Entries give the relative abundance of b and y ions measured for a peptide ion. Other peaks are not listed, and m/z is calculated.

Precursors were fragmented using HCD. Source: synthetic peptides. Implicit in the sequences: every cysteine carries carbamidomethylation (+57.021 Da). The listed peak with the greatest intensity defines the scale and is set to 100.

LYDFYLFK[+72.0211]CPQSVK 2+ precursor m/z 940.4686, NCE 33
'147.113': 26 <y1>;
'246.181': 5 <y2>;
'277.155': 38 <b2>;
'333.213': 24 <y3>;
'392.182': 77 <b3>;
'461.272': 10 <y4>;
'533.273': 6 <y8^2>;
'539.250': 28 <b4>;
'558.325': 100 <y5>;
'702.313': 8 <b5>;
'815.397': 5 <b6>;
'1065.540': 38 <y8>

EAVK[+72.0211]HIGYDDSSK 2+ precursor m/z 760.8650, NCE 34
'147.113': 29 <y1>;
'201.087': 38 <b2>;
'234.145': 26 <y2>;
'300.155': 7 <b3>;
'321.177': 37 <y3>;
'436.204': 26 <y4>;
'500.271': 11 <b4>;
'511.233': 17 <y9^2>;
'551.231': 17 <y5>;
'611.291': 19 <y10^2>;
'637.330': 34 <b5>;
'660.825': 6 <y11^2>;
'696.344': 4 <y12^2>;
'714.294': 12 <y6>;
'750.414': 18 <b6>;
'771.316': 100 <y7>;
'807.436': 5 <b7>;
'884.400': 71 <y8>;
'970.499': 3 <b8>;
'1021.458': 73 <y9>;
'1085.526': 4 <b9>;
'1200.553': 5 <b10>;
'1221.575': 23 <y10>;
'1287.585': 2 <b11>;
'1320.643': 5 <y11>

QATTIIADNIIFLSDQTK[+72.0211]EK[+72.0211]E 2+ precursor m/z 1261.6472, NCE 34
'200.103': 16 <b2>;
'301.151': 12 <b3>;
'348.177': 100 <y2>;
'402.198': 5 <b4>;
'477.219': 12 <y3>;
'515.282': 23 <b5>;
'628.366': 14 <b6>;
'677.335': 19 <y4>;
'778.383': 8 <y5>;
'814.430': 12 <b8>;
'912.449': 6 <y14^2>;
'928.473': 19 <b9>;
'1023.541': 20 <b18^2>;
'1041.557': 17 <b10>;
'1221.584': 6 <y9>

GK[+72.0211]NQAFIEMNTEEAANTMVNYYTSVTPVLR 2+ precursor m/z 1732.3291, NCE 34
'175.119': 41 <y1>;
'258.145': 41 <b2>;
'288.203': 20 <y2>;
'372.188': 25 <b3>;
'484.324': 100 <y4>;
'500.246': 15 <b4>;
'571.283': 34 <b5>;
'585.372': 80 <y5>;
'684.440': 17 <y6>;
'718.352': 21 <b6>;
'771.472': 49 <y7>;
'831.436': 13 <b7>;
'872.520': 56 <y8>;
'1035.583': 48 <y9>;
'1198.647': 18 <y10>;
'1312.690': 68 <y11>;
'1411.758': 22 <y12>;
'1542.798': 20 <y13>;
'1643.846': 19 <y14>;
'1757.889': 25 <y15>;
'1828.926': 12 <y16>;
'1899.963': 18 <y17>